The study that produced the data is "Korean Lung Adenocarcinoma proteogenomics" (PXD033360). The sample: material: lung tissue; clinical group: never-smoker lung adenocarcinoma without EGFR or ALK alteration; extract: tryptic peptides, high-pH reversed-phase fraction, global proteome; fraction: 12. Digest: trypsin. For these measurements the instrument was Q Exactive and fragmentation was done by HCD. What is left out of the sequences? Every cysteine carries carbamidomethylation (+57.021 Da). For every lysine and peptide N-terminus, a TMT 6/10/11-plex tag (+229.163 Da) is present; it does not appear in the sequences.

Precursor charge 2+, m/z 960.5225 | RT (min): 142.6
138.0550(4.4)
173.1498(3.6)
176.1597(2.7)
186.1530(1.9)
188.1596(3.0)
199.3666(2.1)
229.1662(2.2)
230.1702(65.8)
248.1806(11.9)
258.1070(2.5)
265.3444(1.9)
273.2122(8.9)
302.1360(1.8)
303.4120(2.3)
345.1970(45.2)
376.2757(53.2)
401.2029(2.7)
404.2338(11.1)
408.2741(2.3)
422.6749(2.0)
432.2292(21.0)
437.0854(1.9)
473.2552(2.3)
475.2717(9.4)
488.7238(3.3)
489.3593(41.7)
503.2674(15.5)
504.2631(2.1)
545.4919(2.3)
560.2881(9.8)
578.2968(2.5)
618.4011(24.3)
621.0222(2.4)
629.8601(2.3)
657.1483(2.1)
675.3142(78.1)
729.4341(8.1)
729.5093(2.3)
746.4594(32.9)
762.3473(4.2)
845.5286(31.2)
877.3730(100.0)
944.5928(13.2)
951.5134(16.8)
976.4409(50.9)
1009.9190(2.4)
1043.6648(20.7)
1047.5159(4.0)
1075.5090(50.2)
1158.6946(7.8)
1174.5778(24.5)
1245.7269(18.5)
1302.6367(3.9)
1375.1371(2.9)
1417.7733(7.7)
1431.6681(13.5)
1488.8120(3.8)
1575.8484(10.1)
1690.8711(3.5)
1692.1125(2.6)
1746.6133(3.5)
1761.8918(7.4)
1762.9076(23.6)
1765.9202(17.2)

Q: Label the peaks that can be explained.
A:
y1	376.2757
y2	489.3593
y3	618.4011
y4	746.4594
y5	845.5286
y6	944.5928
y7	1043.6648
y8	1158.6946
y9	1245.7269
y11	1417.7733
y12	1488.8120
y13	1575.8484
b1	345.1970
b2	432.2292
b3	503.2674
b4	560.2881
b5	675.3142
b6	762.3473
b7	877.3730
b8	976.4409
b9	1075.5090
b10	1174.5778
b11	1302.6367
b12	1431.6681
y4-NH3	729.4341
a2	404.2338
a3	475.2717
a9	1047.5159
p-H2O++	951.5134
int(QE)	258.1070
int(SDV)	302.1360
int(SDVV)	401.2029
whole tag	230.1702

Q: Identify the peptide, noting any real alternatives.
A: DSAGDSDVVVQELK (secure, 99%)

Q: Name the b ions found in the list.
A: b1, b2, b3, b4, b5, b6, b7, b8, b9, b10, b11 and b12.

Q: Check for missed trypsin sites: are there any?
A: No, none.